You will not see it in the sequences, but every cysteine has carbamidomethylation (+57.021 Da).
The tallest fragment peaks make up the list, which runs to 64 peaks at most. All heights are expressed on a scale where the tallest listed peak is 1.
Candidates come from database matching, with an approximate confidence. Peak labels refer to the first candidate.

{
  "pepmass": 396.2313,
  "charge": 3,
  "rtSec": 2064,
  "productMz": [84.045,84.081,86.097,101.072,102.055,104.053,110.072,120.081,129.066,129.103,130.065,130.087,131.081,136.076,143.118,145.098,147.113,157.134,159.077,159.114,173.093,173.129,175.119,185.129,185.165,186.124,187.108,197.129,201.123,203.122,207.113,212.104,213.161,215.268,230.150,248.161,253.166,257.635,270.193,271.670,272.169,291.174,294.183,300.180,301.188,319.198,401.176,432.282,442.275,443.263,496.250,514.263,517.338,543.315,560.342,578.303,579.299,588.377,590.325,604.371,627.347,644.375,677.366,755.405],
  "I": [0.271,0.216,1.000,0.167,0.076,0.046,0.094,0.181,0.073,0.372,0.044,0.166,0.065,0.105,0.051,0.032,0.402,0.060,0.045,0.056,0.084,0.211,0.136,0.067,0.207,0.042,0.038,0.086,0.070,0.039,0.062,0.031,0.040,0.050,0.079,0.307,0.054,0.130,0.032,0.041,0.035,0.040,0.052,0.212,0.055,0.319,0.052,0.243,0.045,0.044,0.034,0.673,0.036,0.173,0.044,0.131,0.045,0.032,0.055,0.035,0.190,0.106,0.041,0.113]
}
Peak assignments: {"84.045": "imm E-18", "84.081": "imm K-17", "86.097": "imm L/I", "101.072": "imm Q", "102.055": "imm E", "129.103": "y1-18", "130.087": "y1-17", "145.098": "AT-28 internal", "147.113": "y1", "157.134": "IA-28 internal", "173.093": "AT internal", "185.129": "IA internal", "230.150": "y2-18", "248.161": "y2", "253.166": "b2-17", "257.635": "b4^2", "270.193": "b2", "271.670": "y5-18^2", "301.188": "y3-18", "319.198": "y3", "401.176": "RED internal", "432.282": "y4", "496.250": "b4-18", "514.263": "b4", "543.315": "y5-17", "560.342": "y5", "627.347": "b5", "755.405": "b6"}
Assignment: IREDLQIATK (confidence 0.99)
Error: +0.3 ppm; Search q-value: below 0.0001; Protein match: NADP-dependent oxidoreductase domain-containing protein (Esi_0314_0014, D8LL18); Location: 110-119

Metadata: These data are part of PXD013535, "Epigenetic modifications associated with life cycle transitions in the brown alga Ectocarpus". The sample was prepared from Ectocarpus siliculosus. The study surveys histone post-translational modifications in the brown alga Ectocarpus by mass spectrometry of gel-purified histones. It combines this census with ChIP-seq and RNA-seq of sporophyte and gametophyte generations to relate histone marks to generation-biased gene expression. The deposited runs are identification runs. Proteins were proteolysed with trypsin. How were the spectra acquired? On Q Exactive HF-X, using HCD.